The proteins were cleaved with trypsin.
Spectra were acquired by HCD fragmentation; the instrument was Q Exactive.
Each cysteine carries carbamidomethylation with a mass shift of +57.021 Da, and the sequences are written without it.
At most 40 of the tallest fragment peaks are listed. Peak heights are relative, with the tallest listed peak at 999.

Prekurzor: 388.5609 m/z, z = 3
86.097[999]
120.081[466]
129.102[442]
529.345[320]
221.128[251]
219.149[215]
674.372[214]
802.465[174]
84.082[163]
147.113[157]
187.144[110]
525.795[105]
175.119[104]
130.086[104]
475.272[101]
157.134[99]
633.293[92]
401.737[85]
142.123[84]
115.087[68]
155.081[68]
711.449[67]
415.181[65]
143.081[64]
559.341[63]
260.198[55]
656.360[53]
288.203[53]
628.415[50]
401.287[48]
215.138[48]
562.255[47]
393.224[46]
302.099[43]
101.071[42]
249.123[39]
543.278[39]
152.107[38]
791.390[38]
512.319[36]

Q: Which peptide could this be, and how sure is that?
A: LTFKDGELIK
Confidence in the match: 99%

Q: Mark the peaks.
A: 147.113 -> y1 | 260.198 -> y2 | 187.144 -> y3 2+ | 559.341 -> y5 | 674.372 -> y6 | 802.465 -> y7 | 401.737 -> y7 2+ | 475.272 -> y8 2+ | 525.795 -> y9 2+ | 215.138 -> b2 | 791.390 -> b7 | 129.102 -> y1-H2O | 130.086 -> y1-NH3 | 656.360 -> y6-H2O | 393.224 -> y7-NH3 2+ | 221.128 -> TF-CO internal | 249.123 -> TF internal | 302.099 -> DGE internal | 415.181 -> DGEL internal | 84.082 -> Imm-K-NH3 | 86.097 -> Imm-L/I | 120.081 -> Imm-F

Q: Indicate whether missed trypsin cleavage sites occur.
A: The chain stayed uncut after K4, which makes 1.